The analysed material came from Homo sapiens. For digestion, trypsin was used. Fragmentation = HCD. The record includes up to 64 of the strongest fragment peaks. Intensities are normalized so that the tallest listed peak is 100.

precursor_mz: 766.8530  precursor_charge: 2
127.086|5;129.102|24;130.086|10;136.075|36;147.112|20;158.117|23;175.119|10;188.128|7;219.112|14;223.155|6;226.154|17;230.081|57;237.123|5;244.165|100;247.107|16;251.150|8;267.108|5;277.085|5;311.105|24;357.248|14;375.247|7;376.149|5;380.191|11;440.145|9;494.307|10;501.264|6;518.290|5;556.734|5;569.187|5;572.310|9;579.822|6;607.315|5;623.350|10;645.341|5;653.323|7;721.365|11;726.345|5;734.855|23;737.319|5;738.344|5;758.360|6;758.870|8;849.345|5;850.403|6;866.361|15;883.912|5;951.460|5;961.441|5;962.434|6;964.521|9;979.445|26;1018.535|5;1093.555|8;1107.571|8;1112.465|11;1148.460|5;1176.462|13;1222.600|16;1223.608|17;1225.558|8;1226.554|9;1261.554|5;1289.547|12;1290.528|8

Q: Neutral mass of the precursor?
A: First m/z − 1.00728, then × 2: 1531.691 Da.

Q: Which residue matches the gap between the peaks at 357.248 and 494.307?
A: The residue matching the gap of 137.059 is histidine (H), residue mass 137.059.

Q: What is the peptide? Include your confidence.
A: YM(ox)EENNLEHIPK
Estimated probability: 99%

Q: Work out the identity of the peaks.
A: 147.112 = y1 +K | 244.165 = y2 +P | 357.248 = y3 +I | 494.307 = y4 +H | 623.350 = y5 +E | 964.521 = y8 +NNL | 1093.555 = y9 +E | 1222.600 = y10 +E | 311.105 = b2 +YM(ox) | 440.145 = b3 +E | 569.187 = b4 +E | 1176.462 = b9 | 1289.547 = b10 +I | 129.102 = y1-H2O | 130.086 = y1-NH3 | 226.154 = y2-H2O | 247.107 = b2-CH4SO | 376.149 = b3-CH4SO | 1112.465 = b9-CH4SO | 1148.460 = a9 | 1261.554 = a10 | 734.855 = p-CH4SO 2+ | 380.191 = internal LEH | 136.075 = imm(Y) | 1223.608 = y10 13C

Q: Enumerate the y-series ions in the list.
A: y1, y2, y3, y4, y5, y8, y9 and y10.